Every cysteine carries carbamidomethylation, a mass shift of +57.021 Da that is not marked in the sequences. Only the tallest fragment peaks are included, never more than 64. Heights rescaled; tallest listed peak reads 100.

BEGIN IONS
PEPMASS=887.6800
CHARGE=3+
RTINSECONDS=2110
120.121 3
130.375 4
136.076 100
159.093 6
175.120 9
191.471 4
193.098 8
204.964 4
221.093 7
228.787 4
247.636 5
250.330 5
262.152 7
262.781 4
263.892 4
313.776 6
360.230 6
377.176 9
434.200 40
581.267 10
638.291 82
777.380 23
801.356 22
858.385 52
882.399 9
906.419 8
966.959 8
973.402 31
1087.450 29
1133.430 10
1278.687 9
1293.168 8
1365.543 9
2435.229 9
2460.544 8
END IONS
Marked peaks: Imm-Y = 136.08 | y1 = 175.12 | int(YG-CO) = 193.10 | int(YG) = 221.09 | y3 = 377.18 | y4 = 434.20 | y5 = 581.27 | y6 = 638.29 | y7 = 801.36 | y8 = 858.39 | y9 = 973.40 | y10 = 1087.45 | b12 = 1133.43
First choice: GAYGGGYGGYDDYGGYNDGYGFGSDR with an M+1 precursor
Confidence: fairly confident
PTMs: none
Calculated monoisotopic mass: 2659.0160 Da
Intensity explained: 73%
Bond coverage: 10 of 25
Protein: Heterogeneous nuclear ribonucleoprotein H2 (HNRNPH2, P55795)
Protein's organism: Homo sapiens
Order not shown by the fragments: G1-D12, Y13-Y16, S24-D25

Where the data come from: The sample comes from Homo sapiens. Proteolysis was carried out with trypsin. The data were collected using HCD fragmentation.